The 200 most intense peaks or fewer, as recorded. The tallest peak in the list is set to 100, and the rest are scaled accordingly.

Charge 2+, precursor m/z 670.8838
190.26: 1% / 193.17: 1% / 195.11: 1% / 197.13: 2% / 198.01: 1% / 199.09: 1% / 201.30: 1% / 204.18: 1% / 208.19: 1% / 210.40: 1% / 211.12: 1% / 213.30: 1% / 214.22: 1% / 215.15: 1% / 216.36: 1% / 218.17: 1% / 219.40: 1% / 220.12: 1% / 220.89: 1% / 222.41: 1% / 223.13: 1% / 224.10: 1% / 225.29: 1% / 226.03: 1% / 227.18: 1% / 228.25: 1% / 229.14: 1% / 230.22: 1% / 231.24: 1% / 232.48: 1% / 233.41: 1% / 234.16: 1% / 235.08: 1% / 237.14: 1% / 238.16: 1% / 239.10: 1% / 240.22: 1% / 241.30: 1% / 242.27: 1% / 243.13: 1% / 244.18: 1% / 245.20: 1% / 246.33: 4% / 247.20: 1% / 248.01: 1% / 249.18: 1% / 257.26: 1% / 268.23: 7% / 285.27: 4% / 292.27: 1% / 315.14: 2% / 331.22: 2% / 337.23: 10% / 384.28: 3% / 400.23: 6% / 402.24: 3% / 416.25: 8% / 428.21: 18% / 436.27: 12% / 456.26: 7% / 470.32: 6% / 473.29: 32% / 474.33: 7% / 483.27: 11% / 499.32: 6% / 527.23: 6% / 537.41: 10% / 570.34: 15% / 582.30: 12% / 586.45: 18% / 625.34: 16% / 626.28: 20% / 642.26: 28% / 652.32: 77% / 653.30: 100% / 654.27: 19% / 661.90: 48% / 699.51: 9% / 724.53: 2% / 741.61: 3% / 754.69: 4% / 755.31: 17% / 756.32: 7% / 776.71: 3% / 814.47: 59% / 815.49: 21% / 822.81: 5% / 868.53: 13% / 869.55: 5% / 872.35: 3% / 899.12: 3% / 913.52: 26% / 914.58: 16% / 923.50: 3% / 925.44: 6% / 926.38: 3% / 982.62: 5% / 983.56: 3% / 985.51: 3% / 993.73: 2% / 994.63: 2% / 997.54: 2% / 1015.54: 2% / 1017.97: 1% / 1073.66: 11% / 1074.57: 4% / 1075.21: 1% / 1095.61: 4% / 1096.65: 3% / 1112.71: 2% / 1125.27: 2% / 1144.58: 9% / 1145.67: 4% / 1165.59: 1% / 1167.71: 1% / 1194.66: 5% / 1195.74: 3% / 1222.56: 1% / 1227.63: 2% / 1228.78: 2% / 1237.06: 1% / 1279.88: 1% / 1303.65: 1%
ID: (+26)-LGAC(cam)VDLLGGLVK (strong, 90%)
Modified residues: an acetaldehyde adduct on the N-terminus and carbamidomethylation on C4 | Calculated monoisotopic mass: 1339.7534 Da | Matched intensity: 53% | Backbone bonds with an ion: 11 of 12 | Precursor neutral mass: 1339.753 Da | Residues the ladder does not order: L1-G2
Peaks accounted for:
b3	268.23
a4	400.23
y4	416.25
b4	428.21
y5-NH3	456.26
y5	473.29
y5 isotope	474.33
a5	499.32
b5	527.23
y10++	537.41
y6	586.45
b6	642.26
prec-H2O++	661.90
y7	699.51
b7	755.31
b7 isotope	756.32
y8	814.47
y8 isotope	815.49
b8	868.53
b8 isotope	869.55
y9	913.52
y9 isotope	914.58
b9	925.44
b9 isotope	926.38
b10	982.62
b10 isotope	983.56
y10	1073.66
y10 isotope	1074.57
b11	1095.61
b11 isotope	1096.65
y11	1144.58
y11 isotope	1145.67
b12	1194.66
b12 isotope	1195.74

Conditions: Sample origin: Arabidopsis thaliana. Cleaved with trypsin. Analysis was carried out on LTQ Orbitrap Velos. Fragment tolerance: 0.5 m/z.